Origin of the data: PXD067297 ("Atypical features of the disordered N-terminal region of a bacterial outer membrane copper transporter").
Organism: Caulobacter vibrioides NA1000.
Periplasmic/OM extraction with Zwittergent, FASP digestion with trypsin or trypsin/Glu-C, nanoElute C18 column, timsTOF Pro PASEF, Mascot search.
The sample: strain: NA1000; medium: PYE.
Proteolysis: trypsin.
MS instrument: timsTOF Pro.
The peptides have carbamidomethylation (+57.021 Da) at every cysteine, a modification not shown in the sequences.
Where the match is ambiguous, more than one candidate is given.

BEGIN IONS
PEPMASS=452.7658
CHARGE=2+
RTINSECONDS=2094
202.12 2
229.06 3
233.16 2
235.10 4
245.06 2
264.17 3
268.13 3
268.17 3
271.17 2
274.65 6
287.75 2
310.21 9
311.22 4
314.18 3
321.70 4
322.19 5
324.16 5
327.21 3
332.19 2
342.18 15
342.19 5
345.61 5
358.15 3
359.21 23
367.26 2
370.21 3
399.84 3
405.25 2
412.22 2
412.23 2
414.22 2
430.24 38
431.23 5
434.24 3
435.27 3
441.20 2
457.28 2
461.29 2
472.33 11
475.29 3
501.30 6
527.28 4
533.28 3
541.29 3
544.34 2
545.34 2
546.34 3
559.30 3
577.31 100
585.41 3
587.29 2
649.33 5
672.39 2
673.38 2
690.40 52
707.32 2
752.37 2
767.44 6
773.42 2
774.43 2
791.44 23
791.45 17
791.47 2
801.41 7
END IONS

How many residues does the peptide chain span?
The peptide is 8 residues long.

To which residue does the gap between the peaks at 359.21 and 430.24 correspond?
The peaks are 71.03 apart, matching alanine (A) with residue mass 71.04.

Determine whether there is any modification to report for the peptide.
No, there is none to report.

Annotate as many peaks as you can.
b3-H2O	310.21
internal LFA	332.19
y3-NH3	342.18
y3	359.21
y4-H2O	412.23
y4	430.24
b4-H2O	457.28
b4	475.29
y5-H2O	559.30
y5	577.31
y6-H2O	672.39
y6-NH3	673.38
y6	690.40
y7-H2O	773.42
y7-NH3	774.43
y7	791.44

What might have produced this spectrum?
{"LTLFAPSR": 0.99}

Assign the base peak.
The signal at m/z 577.31 is annotated y5: the last 5 residues (FAPSR), charge 1+.

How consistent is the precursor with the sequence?
Calculated m/z: 452.7662; error: -0.8 ppm.

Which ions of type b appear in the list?
b4.